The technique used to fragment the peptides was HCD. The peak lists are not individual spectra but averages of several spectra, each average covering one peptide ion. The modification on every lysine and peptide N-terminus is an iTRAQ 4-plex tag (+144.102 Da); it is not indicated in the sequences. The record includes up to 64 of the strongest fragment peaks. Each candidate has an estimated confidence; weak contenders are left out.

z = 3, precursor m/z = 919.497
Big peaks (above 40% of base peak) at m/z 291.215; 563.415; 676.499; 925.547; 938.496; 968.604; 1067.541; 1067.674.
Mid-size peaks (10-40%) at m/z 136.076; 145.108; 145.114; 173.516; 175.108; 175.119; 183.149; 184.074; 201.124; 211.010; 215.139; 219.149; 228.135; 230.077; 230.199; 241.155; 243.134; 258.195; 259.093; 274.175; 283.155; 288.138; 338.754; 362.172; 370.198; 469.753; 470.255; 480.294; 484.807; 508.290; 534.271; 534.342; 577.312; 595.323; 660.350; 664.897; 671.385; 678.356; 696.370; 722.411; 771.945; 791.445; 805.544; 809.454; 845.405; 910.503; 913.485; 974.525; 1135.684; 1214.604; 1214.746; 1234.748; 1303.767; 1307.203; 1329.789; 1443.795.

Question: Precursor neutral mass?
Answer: It comes to 2755.469 Da, via (m/z − 1.00728) × 3.

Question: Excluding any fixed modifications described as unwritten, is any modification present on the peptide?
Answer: No modifications to list.

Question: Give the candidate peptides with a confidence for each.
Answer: ISYSTLEEFVDNFVYELKK, probability 99%

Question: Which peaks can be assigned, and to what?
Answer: 291.215 is y1+ +K, 563.415 is y2+ +K, 676.499 is y3+ +L, 338.754 is y3++, 805.544 is y4+ +E, 968.604 is y5+ +Y, 484.807 is y5++, 1067.674 is y6+ +V, 534.342 is y6++, 1214.746 is y7+ +F, 664.897 is y8++ +N, 722.411 is y9++ +D, 771.945 is y10++ +V, 974.525 is y13++ +EEF, 258.195 is b1+ +I, 508.290 is b3+ +SY, 595.323 is b4+ +S, 696.370 is b5+ +T, 809.454 is b6+ +L, 938.496 is b7+ +E, 1067.541 is b8+ +E, 1214.604 is b9+ +F, 577.312 is b4-H2O+, 678.356 is b5-H2O+, 791.445 is b6-H2O+, 230.199 is a1+, 480.294 is a3+, 910.503 is a7+, 913.485 is prec-H2O+++, 215.139 is int TL, 230.077 is int DN, 243.134 is int LE, 259.093 is int EE, 362.172 is int FVD, 136.076 is imm Y, 145.108 is tag ion

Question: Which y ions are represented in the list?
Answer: y1, y2, y3, y4, y5, y6, y7, y8, y9, y10 and y13.

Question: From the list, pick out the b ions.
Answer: b1, b3, b4, b5, b6, b7, b8 and b9.

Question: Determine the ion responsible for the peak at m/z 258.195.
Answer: The peak at m/z 258.195 is assigned to b1+, which represents the first residue (I), charge 1+.